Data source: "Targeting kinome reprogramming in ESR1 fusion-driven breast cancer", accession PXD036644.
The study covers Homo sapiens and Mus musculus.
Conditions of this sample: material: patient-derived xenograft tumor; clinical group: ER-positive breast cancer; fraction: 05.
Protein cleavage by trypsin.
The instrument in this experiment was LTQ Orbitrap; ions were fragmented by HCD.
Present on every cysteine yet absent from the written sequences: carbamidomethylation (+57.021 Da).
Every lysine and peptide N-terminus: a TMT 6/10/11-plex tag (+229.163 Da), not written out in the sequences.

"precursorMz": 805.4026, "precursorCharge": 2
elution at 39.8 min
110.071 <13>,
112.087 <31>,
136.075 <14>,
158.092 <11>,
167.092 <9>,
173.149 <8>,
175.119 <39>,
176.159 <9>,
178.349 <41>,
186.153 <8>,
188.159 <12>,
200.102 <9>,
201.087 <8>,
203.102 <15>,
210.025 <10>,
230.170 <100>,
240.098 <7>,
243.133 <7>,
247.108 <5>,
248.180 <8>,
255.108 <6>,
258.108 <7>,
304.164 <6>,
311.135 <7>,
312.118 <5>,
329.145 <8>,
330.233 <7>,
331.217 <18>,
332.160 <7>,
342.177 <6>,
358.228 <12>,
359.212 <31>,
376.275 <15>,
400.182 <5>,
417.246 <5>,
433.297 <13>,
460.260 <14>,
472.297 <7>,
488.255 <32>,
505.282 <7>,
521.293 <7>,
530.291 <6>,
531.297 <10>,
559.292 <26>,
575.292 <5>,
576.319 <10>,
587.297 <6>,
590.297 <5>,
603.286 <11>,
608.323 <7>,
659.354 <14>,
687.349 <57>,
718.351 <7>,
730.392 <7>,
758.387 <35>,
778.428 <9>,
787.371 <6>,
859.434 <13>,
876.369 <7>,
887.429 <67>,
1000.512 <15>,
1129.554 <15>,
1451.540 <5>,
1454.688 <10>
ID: QYSVAFCNHVR
Estimated confidence: 0.70
Other contenders: EEELREYQER, probability 0.10
Observed mass: 1608.791 Da
Peak annotations under the best match:
110.071 <13> "immonium H",
112.087 <31> "immonium R-NH3",
136.075 <14> "immonium Y",
158.092 <11> "y1-NH3",
167.092 <9> "n/a",
173.149 <8> "n/a",
175.119 <39> "y1",
176.159 <9> "n/a",
178.349 <41> "n/a",
186.153 <8> "n/a",
188.159 <12> "n/a",
200.102 <9> "n/a",
201.087 <8> "n/a",
203.102 <15> "n/a",
210.025 <10> "n/a",
230.170 <100> "intact tag",
240.098 <7> "n/a",
243.133 <7> "n/a",
247.108 <5> "n/a",
248.180 <8> "n/a",
255.108 <6> "n/a",
258.108 <7> "n/a",
304.164 <6> "n/a",
311.135 <7> "n/a",
312.118 <5> "n/a",
329.145 <8> "n/a",
330.233 <7> "a1",
331.217 <18> "n/a",
332.160 <7> "n/a",
342.177 <6> "n/a",
358.228 <12> "b1",
359.212 <31> "n/a",
376.275 <15> "n/a",
400.182 <5> "n/a",
417.246 <5> "n/a",
433.297 <13> "n/a",
460.260 <14> "n/a",
472.297 <7> "n/a",
488.255 <32> "n/a",
505.282 <7> "n/a",
521.293 <7> "b2",
530.291 <6> "n/a",
531.297 <10> "n/a",
559.292 <26> "n/a",
575.292 <5> "n/a",
576.319 <10> "n/a",
587.297 <6> "n/a",
590.297 <5> "n/a",
603.286 <11> "n/a",
608.323 <7> "b3",
659.354 <14> "n/a",
687.349 <57> "n/a",
718.351 <7> "b10++",
730.392 <7> "n/a",
758.387 <35> "n/a",
778.428 <9> "b5",
787.371 <6> "n/a",
859.434 <13> "n/a",
876.369 <7> "n/a",
887.429 <67> "n/a",
1000.512 <15> "n/a",
1129.554 <15> "n/a",
1451.540 <5> "n/a",
1454.688 <10> "n/a"